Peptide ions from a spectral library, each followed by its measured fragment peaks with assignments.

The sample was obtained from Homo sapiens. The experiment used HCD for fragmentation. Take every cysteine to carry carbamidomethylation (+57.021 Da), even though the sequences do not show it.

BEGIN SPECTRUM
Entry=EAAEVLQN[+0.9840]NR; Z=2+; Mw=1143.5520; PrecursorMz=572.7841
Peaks
(1047.483,17)
(944.480,22) = y8
(932.451,14)
(873.441,29) = y7
(855.430,6) = y7-H2O
(818.414,4)
(746.395,4)
(744.398,63) = y6
(689.364,5)
(645.330,100) = y5
(622.353,3)
(603.310,4)
(588.320,6)
(563.768,4)
(532.248,49) = y4
(515.219,3) = y4-NH3
(514.242,4)
(482.223,5) = b5-H2O
(456.171,4)
(454.228,4)
(436.216,5)
(429.704,3)
(422.904,3)
(404.189,21) = y3
(401.165,12) = b4
(384.156,4)
(383.157,28) = b4-H2O
(355.160,5)
(327.131,5)
(312.180,5)
(300.154,19) = internal AEV
(289.161,40) = y2
(272.125,12) = b3
(258.146,4)
(254.113,19) = b3-H2O
(240.097,5)
(230.077,3) = internal N[+0.9840]N
(229.118,4) = internal EV
(226.119,17)
(215.139,5)
(213.087,19)
(209.555,3)
(201.124,12) = internal EV-CO
(201.105,4)
(201.087,82) = b2
(195.075,4)
(185.092,13)
(183.112,4)
(183.076,18) = b2-H2O
(175.119,27) = y1
(173.129,10)
(173.092,33) = a2
(166.063,2)
(163.908,2)
(155.082,11)
(147.113,17)
(143.082,3) = internal AA
(136.076,6)
(130.644,2)
(130.087,4)
(129.102,13)
(129.066,4)
(110.072,4)
(102.055,48) = a1
(101.071,4) = immonium Q
(95.085,3)
(88.040,4)
(86.097,40) = immonium L/I
(84.081,13)
(84.045,17) = immonium E-H2O
END SPECTRUM
Probability: 0.99

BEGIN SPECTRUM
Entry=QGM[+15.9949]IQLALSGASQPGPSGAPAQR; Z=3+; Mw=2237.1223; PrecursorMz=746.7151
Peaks
(1306.601,4)
(1152.583,4) = y12
(1065.542,3) = y11
(980.484,2)
(937.485,100) = y10
(919.470,1) = y10-H2O
(907.968,4)
(887.967,1) = y19-H2O 2+
(854.448,9) = b8-NH3
(843.928,10)
(842.451,1)
(840.434,20) = y9
(838.439,1)
(787.389,9)
(783.411,25) = y8
(751.869,7)
(748.366,1)
(741.360,31) = b7-NH3
(728.397,2)
(724.335,1)
(710.376,1)
(695.332,5)
(686.357,7) = y7
(670.324,43) = b6-NH3
(653.305,2)
(651.815,3)
(615.310,2)
(599.327,14) = y6
(597.296,2)
(557.239,35) = b5-NH3
(544.274,1)
(542.306,4) = y5
(535.280,1)
(533.274,2) = y11 2+
(526.262,1)
(524.271,5) = y11-H2O 2+
(513.304,1)
(493.242,2)
(491.250,1)
(490.747,1)
(487.251,1)
(471.268,25) = y4
(469.246,66) = y10 2+
(467.224,3) = internal PGPSGA
(462.236,2)
(460.241,1) = y10-H2O 2+
(454.239,3) = y4-NH3
(446.208,7) = b4
(431.187,5)
(429.181,17) = b4-NH3
(426.272,1) = internal IQLA
(420.721,3) = y9 2+
(413.177,2)
(403.180,2)
(401.185,24)
(400.219,4)
(392.209,20) = y8 2+
(389.184,1) = internal M[+15.9949]IQ
(382.207,2) = b4-CH4SO
(337.187,3)
(326.146,2)
(321.156,2)
(318.095,2)
(316.096,50) = b3-NH3
(313.186,3) = internal QLA
(303.132,1) = internal SGAS
(287.135,1) = internal ASQ
(285.119,3)
(252.098,1)
(242.150,3) = internal IQ
(242.114,1) = internal GPS
(224.103,2) = internal GPS-H2O
(216.098,11) = internal SQ
(198.087,4) = internal SQ-H2O
(185.092,1) = internal PS
(175.119,3) = y1
(155.082,3) = internal PG
(145.061,1) = internal SG
(127.087,1) = internal PG-CO
END SPECTRUM
Probability: 0.99

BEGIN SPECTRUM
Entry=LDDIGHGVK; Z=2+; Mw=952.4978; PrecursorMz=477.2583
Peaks
(979.602,3)
(896.464,3)
(851.852,3)
(840.424,79) = y8
(807.403,13) = b8
(769.749,3)
(725.396,100) = y7
(707.395,4)
(651.315,4) = b6
(610.369,30) = y6
(579.289,3)
(497.285,63) = y5
(468.252,12) = prec-H2O 2+
(440.264,6) = y4
(429.236,13)
(420.715,19) = y8 2+
(411.707,3) = y8-H2O 2+
(396.148,3)
(396.101,5)
(363.202,20) = y7 2+
(344.147,46) = b3
(339.989,3)
(326.278,2)
(305.689,3) = y6 2+
(303.204,15) = y3
(290.169,2)
(280.102,2)
(229.119,51) = b2
(222.023,2)
(205.919,2)
(201.124,48) = a2
(183.114,11)
(180.526,2)
(147.113,14) = y1
(130.087,2) = y1-NH3
(129.103,4) = y1-H2O
(117.693,1)
END SPECTRUM
Probability: 0.99